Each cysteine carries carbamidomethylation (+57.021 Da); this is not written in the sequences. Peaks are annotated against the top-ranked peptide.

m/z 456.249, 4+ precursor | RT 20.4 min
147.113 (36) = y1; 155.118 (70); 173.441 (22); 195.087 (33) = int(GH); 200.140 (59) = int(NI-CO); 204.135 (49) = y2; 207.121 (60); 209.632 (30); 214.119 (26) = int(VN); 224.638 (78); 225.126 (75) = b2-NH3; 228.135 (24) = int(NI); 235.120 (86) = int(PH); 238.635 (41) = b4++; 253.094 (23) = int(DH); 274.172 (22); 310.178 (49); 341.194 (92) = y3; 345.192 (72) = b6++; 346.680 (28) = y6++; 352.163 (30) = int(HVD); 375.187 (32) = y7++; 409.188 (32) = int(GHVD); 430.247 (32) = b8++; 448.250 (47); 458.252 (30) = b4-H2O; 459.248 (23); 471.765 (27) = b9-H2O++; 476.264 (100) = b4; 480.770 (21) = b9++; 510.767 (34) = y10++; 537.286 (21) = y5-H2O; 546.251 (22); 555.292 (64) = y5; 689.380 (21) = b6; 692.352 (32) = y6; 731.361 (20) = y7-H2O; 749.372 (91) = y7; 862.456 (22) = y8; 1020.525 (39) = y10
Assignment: [Delta:H(2)C(2)]-SKPHVNIGTIGHVDHGK (0.90)
Modifications: an acetaldehyde adduct on the N-terminus
Matched intensity: 75%
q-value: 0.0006
Protein: Elongation factor Tu (tuf, Q8R603)
Residues: 9-25
Protein's organism: Fusobacterium nucleatum
Neutral mass: 1820.967 Da
Order taken from the database: S1-H4, V5-N6, V13-D14

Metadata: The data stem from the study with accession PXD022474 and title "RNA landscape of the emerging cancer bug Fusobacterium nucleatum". Sample source (organism): Fusobacterium nucleatum subsp. nucleatum ATCC 23726. Digestion: trypsin. Instrument: Orbitrap Fusion (fragmentation by HCD).